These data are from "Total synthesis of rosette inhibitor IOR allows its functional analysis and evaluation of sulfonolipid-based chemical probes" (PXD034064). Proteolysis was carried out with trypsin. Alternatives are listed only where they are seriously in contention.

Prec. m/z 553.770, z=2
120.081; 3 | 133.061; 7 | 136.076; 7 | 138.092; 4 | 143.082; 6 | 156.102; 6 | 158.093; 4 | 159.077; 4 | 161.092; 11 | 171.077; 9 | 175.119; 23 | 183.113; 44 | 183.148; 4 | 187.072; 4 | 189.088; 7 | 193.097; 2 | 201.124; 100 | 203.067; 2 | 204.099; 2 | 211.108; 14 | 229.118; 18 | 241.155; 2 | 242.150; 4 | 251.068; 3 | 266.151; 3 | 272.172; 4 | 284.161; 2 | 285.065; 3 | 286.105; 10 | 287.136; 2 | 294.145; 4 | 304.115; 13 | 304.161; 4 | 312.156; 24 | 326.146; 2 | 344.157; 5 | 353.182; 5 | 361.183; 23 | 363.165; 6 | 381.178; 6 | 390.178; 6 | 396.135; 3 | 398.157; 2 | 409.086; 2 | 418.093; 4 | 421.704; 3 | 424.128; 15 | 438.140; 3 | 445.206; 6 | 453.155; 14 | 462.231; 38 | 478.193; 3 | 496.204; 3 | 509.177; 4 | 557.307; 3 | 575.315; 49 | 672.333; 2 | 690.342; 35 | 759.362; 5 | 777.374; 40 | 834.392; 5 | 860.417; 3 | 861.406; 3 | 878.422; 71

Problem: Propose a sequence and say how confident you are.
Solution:
- EVTSDLTGER (99%)

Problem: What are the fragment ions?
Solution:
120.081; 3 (?) | 133.061; 7 (?) | 136.076; 7 (?) | 138.092; 4 (?) | 143.082; 6 (?) | 156.102; 6 (?) | 158.093; 4 (y1-NH3) | 159.077; 4 (TG internal) | 161.092; 11 (TS-CO internal) | 171.077; 9 (TS-H2O internal) | 175.119; 23 (y1) | 183.113; 44 (?) | 183.148; 4 (?) | 187.072; 4 (GE internal) | 189.088; 7 (TS internal) | 193.097; 2 (?) | 201.124; 100 (a2) | 203.067; 2 (SD internal) | 204.099; 2 (?) | 211.108; 14 (b2-H2O) | 229.118; 18 (b2) | 241.155; 2 (?) | 242.150; 4 (?) | 251.068; 3 (?) | 266.151; 3 (?) | 272.172; 4 (?) | 284.161; 2 (?) | 285.065; 3 (?) | 286.105; 10 (TSD-H2O internal) | 287.136; 2 (y2-NH3) | 294.145; 4 (?) | 304.115; 13 (TSD internal) | 304.161; 4 (y2) | 312.156; 24 (b3-H2O) | 326.146; 2 (?) | 344.157; 5 (y3-NH3) | 353.182; 5 (?) | 361.183; 23 (y3) | 363.165; 6 (?) | 381.178; 6 (?) | 390.178; 6 (?) | 396.135; 3 (?) | 398.157; 2 (?) | 409.086; 2 (?) | 418.093; 4 (?) | 421.704; 3 (?) | 424.128; 15 (?) | 438.140; 3 (?) | 445.206; 6 (y4-NH3) | 453.155; 14 (?) | 462.231; 38 (y4) | 478.193; 3 (?) | 496.204; 3 (?) | 509.177; 4 (?) | 557.307; 3 (y5-H2O) | 575.315; 49 (y5) | 672.333; 2 (y6-H2O) | 690.342; 35 (y6) | 759.362; 5 (y7-H2O) | 777.374; 40 (y7) | 834.392; 5 (?) | 860.417; 3 (y8-H2O) | 861.406; 3 (?) | 878.422; 71 (y8)

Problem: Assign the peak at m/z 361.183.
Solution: That peak, m/z 361.183, is y3: the last 3 residues (GER), charge 1+.

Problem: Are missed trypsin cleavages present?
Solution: There are none.

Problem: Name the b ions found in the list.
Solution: b2.

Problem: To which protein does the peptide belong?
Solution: Ketol-acid reductoisomerase (GCM10007049_21860, A0A918PZU8, Echinicola pacifica), residues 203 to 212 (not unique: other genes encoding it, 1).